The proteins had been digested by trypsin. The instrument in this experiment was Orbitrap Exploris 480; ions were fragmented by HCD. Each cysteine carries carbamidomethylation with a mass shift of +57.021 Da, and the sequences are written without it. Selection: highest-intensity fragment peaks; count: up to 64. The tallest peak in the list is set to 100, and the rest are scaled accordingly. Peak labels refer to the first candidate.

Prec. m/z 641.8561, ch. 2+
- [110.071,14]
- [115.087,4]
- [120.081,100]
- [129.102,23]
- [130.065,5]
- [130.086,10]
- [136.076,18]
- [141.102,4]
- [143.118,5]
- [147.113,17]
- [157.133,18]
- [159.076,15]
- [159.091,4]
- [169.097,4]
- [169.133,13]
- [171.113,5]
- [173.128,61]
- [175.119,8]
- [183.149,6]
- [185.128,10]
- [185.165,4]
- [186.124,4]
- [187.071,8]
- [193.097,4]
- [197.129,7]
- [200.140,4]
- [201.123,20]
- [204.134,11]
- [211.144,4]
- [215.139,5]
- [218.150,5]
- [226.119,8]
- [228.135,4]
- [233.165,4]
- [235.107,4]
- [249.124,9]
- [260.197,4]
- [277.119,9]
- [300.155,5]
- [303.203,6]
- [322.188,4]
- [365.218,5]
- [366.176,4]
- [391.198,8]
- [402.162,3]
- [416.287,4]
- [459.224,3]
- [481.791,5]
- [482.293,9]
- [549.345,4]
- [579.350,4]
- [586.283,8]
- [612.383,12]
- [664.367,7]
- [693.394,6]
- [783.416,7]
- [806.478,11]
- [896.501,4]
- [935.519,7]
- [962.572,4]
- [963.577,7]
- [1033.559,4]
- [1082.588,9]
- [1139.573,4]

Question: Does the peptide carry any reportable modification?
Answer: No reportable modification.

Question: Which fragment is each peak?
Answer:
ion	m/z
y1 +K	147.113
y2 +G	204.134
y3 +V	303.203
y4 +L	416.287
y5 +Y	579.350
y6 +N	693.394
y7 +L	806.478
y8 +E	935.519
y9 +F	1082.588
b2 +SI	201.123
y1-H2O	129.102
y1-NH3	130.086
y2-H2O	186.124
b4-H2O	459.224
a2	173.128
LN-CO internal	200.140
LN internal	228.135
FE-CO internal	249.124
FE internal	277.119
LNY internal	391.198
F immonium	120.081
Y immonium	136.076

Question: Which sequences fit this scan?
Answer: {"SIFELNYLVGK": "99%"}